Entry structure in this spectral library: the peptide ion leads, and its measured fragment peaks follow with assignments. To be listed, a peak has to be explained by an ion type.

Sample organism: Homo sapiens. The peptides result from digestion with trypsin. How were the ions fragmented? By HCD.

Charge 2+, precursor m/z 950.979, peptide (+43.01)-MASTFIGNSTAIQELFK
104.053 (2) "M immonium"
120.081 (9) "F immonium"
129.103 (4) "y(1)-H2O"
130.086 (2) "y(1)-NH3"
147.059 (6) "a(1)"
147.113 (14) "y(1)"
175.053 (25) "b(1)"
221.129 (2) "internal TF-CO"
233.164 (4) "internal FI-CO"
246.091 (26) "b(2)"
249.123 (5) "internal TF"
261.160 (2) "internal FI"
294.182 (18) "y(2)"
305.128 (2) "a(3)"
315.112 (15) "b(3)-H2O"
318.144 (5) "internal STF-H2O"
333.123 (12) "b(3)"
336.156 (4) "internal STF"
407.193 (4) "internal ASTF"
407.266 (7) "y(3)"
416.160 (79) "b(4)-H2O"
434.171 (14) "b(4)"
449.239 (2) "internal STFI"
536.308 (10) "y(4)"
553.244 (2) "a(5)"
563.229 (78) "b(5)-H2O"
581.239 (16) "b(5)"
647.340 (4) "y(5)-NH3"
664.366 (19) "y(5)"
694.324 (8) "b(6)"
734.397 (3) "y(13)²⁺"
751.344 (2) "b(7)"
777.449 (11) "y(6)"
848.487 (9) "y(7)"
941.973 (1) "prec-H2O²⁺"
1036.570 (15) "y(9)"
1133.584 (2) "y(10)-NH3"
1150.614 (14) "y(10)"
1189.617 (2) "y(11)-H2O"
1190.612 (15) "y(11)-NH3"
1207.632 (100) "y(11)"
1303.682 (6) "y(12)-NH3"
1320.718 (38) "y(12)"
1467.784 (14) "y(13)"
1568.821 (4) "y(14)"
Estimated confidence: 99%